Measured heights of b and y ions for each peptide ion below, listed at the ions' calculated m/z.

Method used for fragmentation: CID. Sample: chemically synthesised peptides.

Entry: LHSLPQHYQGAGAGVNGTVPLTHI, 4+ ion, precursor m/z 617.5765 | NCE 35
226.137 1 b4²⁺
242.150 1 y4²⁺
251.150 5 b2
269.161 1 y2
274.663 1 b5²⁺
290.676 13 y5²⁺
326.171 1 b8³⁺
338.182 1 b3
340.211 2 y6²⁺
368.858 1 b9³⁺
370.208 1 y3
387.865 1 b10³⁺
390.734 1 y7²⁺
407.222 1 b7²⁺
411.544 1 b11³⁺
419.245 1 y8²⁺
451.266 1 b4
454.230 1 b13³⁺
473.237 3 b14³⁺
476.267 4 y9²⁺
483.293 2 y4
488.754 1 b8²⁺
506.260 8 b15³⁺
525.801 1 y10²⁺
544.274 7 b16³⁺
548.319 1 b5
552.783 3 b9²⁺
554.311 1 y11²⁺
563.281 14 b17³⁺
580.345 100 y5
581.294 41 b10²⁺
589.830 2 y12²⁺
596.964 24 b18³⁺
597.976 3 y18³⁺
618.341 1 y13²⁺
629.987 11 b19³⁺
640.662 1 y19³⁺
645.323 2 b12²⁺
662.338 1 b20³⁺
676.378 5 b6
679.414 8 y6
680.841 7 b13²⁺
682.370 1 y15²⁺
700.032 2 b21³⁺
709.352 44 b14²⁺
710.708 6 y21³⁺
733.715 25 b22³⁺
746.399 1 y16²⁺
758.886 37 b15²⁺
780.461 9 y7
815.908 9 b16²⁺
837.483 4 y8
844.419 3 b17²⁺
894.942 9 b18²⁺
896.460 3 y18²⁺
951.526 1 y9
993.003 1 b20²⁺
1049.545 1 b21²⁺
1065.558 1 y21²⁺
1104.558 1 b9
1109.074 1 y22²⁺
1168.598 1 b23²⁺
1178.653 1 y12
1235.674 1 y13
1306.711 1 y14
1363.733 1 y15

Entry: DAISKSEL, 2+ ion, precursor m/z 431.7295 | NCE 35
132.102 4 y1
187.071 27 b2
258.145 1 b5²⁺
261.145 1 y2
282.155 2 y5²⁺
300.155 37 b3
338.697 22 y6²⁺
348.177 3 y3
366.182 7 b7²⁺
374.216 2 y7²⁺
387.187 8 b4
476.271 7 y4
515.282 2 b5
563.304 100 y5
602.314 2 b6
676.388 56 y6
731.357 20 b7
747.425 1 y7

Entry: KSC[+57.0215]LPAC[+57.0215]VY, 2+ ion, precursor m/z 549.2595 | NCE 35
182.081 32 y1
216.134 1 b2
245.128 1 b4²⁺
281.150 18 y2
329.173 3 b6²⁺
376.165 4 b3
409.188 11 b7²⁺
441.180 9 y3
458.723 98 b8²⁺
489.249 76 b4
512.217 2 y4
586.302 2 b5
609.270 58 y5
657.339 12 b6
722.354 3 y6
817.370 38 b7
882.385 1 y7
916.438 100 b8
969.417 1 y8

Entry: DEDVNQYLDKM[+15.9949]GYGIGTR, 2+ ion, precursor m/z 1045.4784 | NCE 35
333.188 9 y3
360.104 9 b3
446.272 4 y4
459.172 9 b4
499.758 1 y9²⁺
503.294 24 y5
557.271 1 y10²⁺
573.215 6 b5
613.814 1 y11²⁺
666.357 17 y6
684.293 6 b11²⁺
701.274 14 b6
712.804 1 b12²⁺
723.378 49 y7
759.375 7 y13²⁺
794.335 1 b13²⁺
816.396 24 y14²⁺
822.846 1 b14²⁺
864.337 16 b7
865.930 84 y15²⁺
870.414 32 y8
879.388 1 b15²⁺
923.444 36 y16²⁺
958.423 1 b17²⁺
977.421 17 b8
987.965 82 y17²⁺
998.509 100 y9
1092.448 29 b9
1113.536 41 y10
1220.543 3 b10
1226.620 33 y11
1367.578 6 b11
1389.683 35 y12
1424.600 3 b12
1517.742 7 y13
1587.663 7 b13
1631.785 8 y14
1644.685 1 b14
1730.853 1 y15
1757.769 5 b15
1915.838 3 b17

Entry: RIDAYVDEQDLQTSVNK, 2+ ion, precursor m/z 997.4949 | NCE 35
360.224 7 y3
385.219 24 b3
447.256 10 y4
452.740 1 y8²⁺
456.257 5 b4
545.762 6 b9²⁺
548.304 9 y5
603.275 4 b10²⁺
619.320 17 b5
638.804 5 y11²⁺
659.817 4 b11²⁺
676.362 4 y6
688.339 6 y12²⁺
718.388 50 b6
769.870 5 y13²⁺
774.370 7 b13²⁺
789.446 47 y7
833.415 100 b7
862.902 3 y15²⁺
867.421 1 b15²⁺
904.473 30 y8
924.442 6 b16²⁺
962.458 23 b8
1032.532 7 y9
1090.516 22 b9
1161.575 59 y10
1205.543 67 b10
1276.602 20 y11
1318.627 41 b11
1375.670 15 y12
1446.686 27 b12
1538.733 6 y13
1547.734 18 b13
1609.770 17 y14
1634.766 6 b14
1733.834 19 b15
1847.877 7 b16

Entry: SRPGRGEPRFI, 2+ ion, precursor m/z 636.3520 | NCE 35
244.140 5 b2
277.662 1 b5²⁺
279.170 2 y2
306.172 1 b6²⁺
341.193 2 b3
370.694 2 b7²⁺
398.215 6 b4
419.220 6 b8²⁺
435.271 1 y3
466.259 1 y8²⁺
497.270 23 b9²⁺
514.785 14 y9²⁺
532.324 100 y4
554.316 9 b5
570.805 100 b10²⁺
592.836 5 y10²⁺
611.337 24 b6
661.367 2 y5
718.388 10 y6
740.380 41 b7
837.433 1 b8
874.489 2 y7
931.511 1 y8
993.534 1 b9
1028.564 15 y9
1140.602 1 b10

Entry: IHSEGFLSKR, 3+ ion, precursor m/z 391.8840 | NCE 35
126.079 1 b2²⁺
152.111 1 y2²⁺
169.595 1 b3²⁺
175.119 9 y1
195.627 2 y3²⁺
234.116 11 b4²⁺
251.150 28 b2
252.169 9 y4²⁺
303.214 3 y2
325.703 2 y5²⁺
336.161 1 b6²⁺
338.182 2 b3
354.214 100 y6²⁺
390.246 1 y3
418.735 3 y7²⁺
436.219 1 b8²⁺
462.251 85 y8²⁺
467.225 3 b4
500.267 1 b9²⁺
503.330 9 y4
524.246 6 b5
530.780 20 y9²⁺
650.398 1 y5
671.315 7 b6
707.420 4 y6
784.399 1 b7
836.462 1 y7
871.431 1 b8
923.495 1 y8

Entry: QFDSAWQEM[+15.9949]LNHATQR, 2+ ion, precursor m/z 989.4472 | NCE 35
303.178 2 y2
391.161 2 b3
404.225 15 y3
475.262 20 y4
478.193 1 b4
493.745 1 y8²⁺
549.230 3 b5
558.267 1 y9²⁺
612.321 33 y5
622.296 6 y10²⁺
715.336 13 y11²⁺
726.364 29 y6
735.310 4 b6
750.854 11 y12²⁺
752.320 2 b12²⁺
787.838 1 b13²⁺
794.370 100 y13²⁺
839.448 17 y7
851.884 18 y14²⁺
863.368 4 b7
902.391 2 b15²⁺
925.418 35 y15²⁺
992.411 1 b8
1115.526 23 y9
1139.446 2 b9
1243.585 24 y10
1252.530 4 b10
1366.573 6 b11
1429.664 13 y11
1500.701 2 y12
1503.632 8 b12
1574.669 7 b13
1587.733 2 y13
1675.717 3 b14
1702.760 2 y14
1803.776 3 b15
1849.829 1 y15

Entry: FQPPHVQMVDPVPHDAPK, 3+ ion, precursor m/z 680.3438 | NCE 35
244.166 2 y2
276.134 14 b2
284.148 1 y5²⁺
304.153 1 b5²⁺
315.203 2 y3
332.674 2 y6²⁺
373.187 1 b3
382.208 1 y7²⁺
430.735 6 y8²⁺
470.240 5 b4
483.237 2 b8²⁺
488.248 3 y9²⁺
537.783 2 y10²⁺
567.289 6 y5
590.284 6 b10²⁺
603.303 3 y11²⁺
607.299 4 b5
638.811 3 b11²⁺
664.341 15 y6
688.345 1 b12²⁺
706.367 1 b6
716.866 1 y13²⁺
763.410 2 y7
785.396 4 y14²⁺
805.401 3 b14²⁺
833.922 4 y15²⁺
834.426 2 b7
860.462 8 y8
862.914 9 b15²⁺
882.448 100 y16²⁺
898.433 8 b16²⁺
946.478 3 y17²⁺
965.466 1 b8
975.489 4 y9
1064.535 2 b9
1074.558 1 y10
1179.562 5 b10
1205.598 1 y11
1276.614 1 b11
1333.657 1 y12
1375.683 1 b12

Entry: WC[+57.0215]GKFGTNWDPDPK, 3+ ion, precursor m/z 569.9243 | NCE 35
180.100 1 y3²⁺
244.166 32 y2
286.140 1 y5²⁺
340.155 1 b5²⁺
347.117 7 b2
359.193 1 y3
368.665 1 b6²⁺
379.179 1 y6²⁺
404.139 1 b3
419.189 1 b7²⁺
436.201 1 y7²⁺
456.245 29 y4
476.211 1 b8²⁺
486.725 1 y8²⁺
515.235 1 y9²⁺
532.234 1 b4
588.770 1 y10²⁺
626.764 62 b10²⁺
652.817 1 y11²⁺
679.302 2 b5
681.328 16 y12²⁺
732.804 100 b12²⁺
736.324 1 b6
757.352 1 y6
761.343 5 y13²⁺
781.330 1 b13²⁺
837.371 1 b7
871.394 1 y7
951.414 1 b8
972.442 1 y8
1029.464 1 y9
1137.493 1 b9
1176.532 1 y10
1252.520 1 b10